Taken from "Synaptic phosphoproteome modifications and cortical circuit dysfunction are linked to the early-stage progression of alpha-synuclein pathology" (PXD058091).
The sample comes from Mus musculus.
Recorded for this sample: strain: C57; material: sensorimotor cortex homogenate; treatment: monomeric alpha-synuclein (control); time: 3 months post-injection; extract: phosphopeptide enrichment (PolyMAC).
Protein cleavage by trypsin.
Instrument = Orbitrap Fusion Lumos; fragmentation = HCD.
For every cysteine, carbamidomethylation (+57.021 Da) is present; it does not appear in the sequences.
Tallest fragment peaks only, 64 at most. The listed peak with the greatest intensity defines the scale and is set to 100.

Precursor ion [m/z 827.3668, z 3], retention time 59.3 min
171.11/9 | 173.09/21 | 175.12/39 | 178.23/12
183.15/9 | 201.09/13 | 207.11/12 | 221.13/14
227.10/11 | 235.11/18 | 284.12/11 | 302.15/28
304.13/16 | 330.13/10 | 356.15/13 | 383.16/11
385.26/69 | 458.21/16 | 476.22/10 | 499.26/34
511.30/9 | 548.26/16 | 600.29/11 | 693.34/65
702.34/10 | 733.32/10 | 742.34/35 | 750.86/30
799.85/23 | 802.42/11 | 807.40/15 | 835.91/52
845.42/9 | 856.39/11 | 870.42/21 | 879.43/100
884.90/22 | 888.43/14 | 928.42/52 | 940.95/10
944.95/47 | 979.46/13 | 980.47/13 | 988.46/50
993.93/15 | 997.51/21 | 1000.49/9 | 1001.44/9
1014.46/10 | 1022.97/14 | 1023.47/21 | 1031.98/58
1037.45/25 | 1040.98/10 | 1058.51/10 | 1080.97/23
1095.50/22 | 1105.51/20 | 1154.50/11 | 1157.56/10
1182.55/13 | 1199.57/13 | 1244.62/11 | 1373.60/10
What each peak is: y1 +R at 175.12 | y3 +PL at 385.26 | y8++ at 476.22 | y10 +SG at 1095.50 | y10++ at 548.26 | y14++ at 742.34 | y15++ +D at 799.85 | y16++ +L at 856.39 | y17++ +G at 884.90 | y18++ +S at 928.42 | y19++ +M at 993.93 | y20++ +S at 1037.45 | y21++ +S at 1080.97 | y22++ +F at 1154.50 | b2 +AT at 173.09 | y5-H3PO4 at 511.30 | y10-H3PO4 at 997.51 | y10-H3PO4++ at 499.26 | y12-H3PO4 at 1199.57 | y12-H3PO4++ at 600.29 | y14-H3PO4++ at 693.34 | y14-H2O++ at 733.32 | y15-H3PO4++ at 750.86 | y16-H3PO4++ at 807.40 | y17-H3PO4++ at 835.91 | y18-H3PO4++ at 879.43 | y19-H3PO4++ at 944.95 | y20-H3PO4++ at 988.46 | y21-H3PO4++ at 1031.98 | y22-H3PO4++ at 1105.51 | b3-H2O at 302.15 | int. GL at 171.11 | int. FS-CO at 207.11 | int. FS at 235.11
First choice: ATFSSMSGLDSVSDSGEGRGS[+79.9663]PLR
Match probability: 80%
Runners-up: ATFSSMSGLDSVSDS[+79.9663]GEGRGSPLR (confidence 15%)
Localization is not certain.
Protein: LIM domain only 7 (Lmo7, A0AAQ4VMW3) | Location: 1000-1023 | Precursor neutral mass: 2479.079 Da